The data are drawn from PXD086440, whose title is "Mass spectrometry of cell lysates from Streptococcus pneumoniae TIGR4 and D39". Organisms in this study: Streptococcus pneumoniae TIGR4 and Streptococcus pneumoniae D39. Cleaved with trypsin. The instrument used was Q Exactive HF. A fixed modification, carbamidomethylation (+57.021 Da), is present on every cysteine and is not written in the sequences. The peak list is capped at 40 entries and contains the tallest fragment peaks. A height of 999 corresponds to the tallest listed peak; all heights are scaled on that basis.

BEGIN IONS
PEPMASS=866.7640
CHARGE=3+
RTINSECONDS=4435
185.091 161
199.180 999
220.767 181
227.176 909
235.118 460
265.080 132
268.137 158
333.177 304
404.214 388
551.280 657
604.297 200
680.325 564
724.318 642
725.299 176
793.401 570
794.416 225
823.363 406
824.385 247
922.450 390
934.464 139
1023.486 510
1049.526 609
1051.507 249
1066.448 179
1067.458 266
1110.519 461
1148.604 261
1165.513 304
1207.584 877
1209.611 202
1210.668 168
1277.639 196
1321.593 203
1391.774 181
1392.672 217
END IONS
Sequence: LIVPHTLCDVENPSTEIEFAGEK - very strong, 99%
Chemical formula: C114H180N28O39S
Calculated monoisotopic mass: 2597.2683 Da
Error: +0.7 ppm
Cleavages seen: 13 of 22
Protein match: L-lactate oxidase (lctO, A0A0H2ZRA5)
Species: Streptococcus pneumoniae
Precursor neutral mass: 2597.270 Da
Order taken from the database: V3-D9, G21-K23
Interpreted peaks: 185.09 (PS internal) | 199.18 (a(2)) | 227.18 (b(2)) | 235.12 (PH internal) | 333.18 (y(3)) | 404.21 (y(4)) | 551.28 (y(5)) | 604.30 (y(11)²⁺) | 680.33 (y(6)) | 793.40 (y(7)) | 824.39 (y(15)-NH3²⁺) | 922.45 (y(8)) | 1023.49 (y(9)) | 1049.53 (b(9)) | 1110.52 (y(10)) | 1148.60 (b(10)) | 1207.58 (y(11)) | 1277.64 (b(11))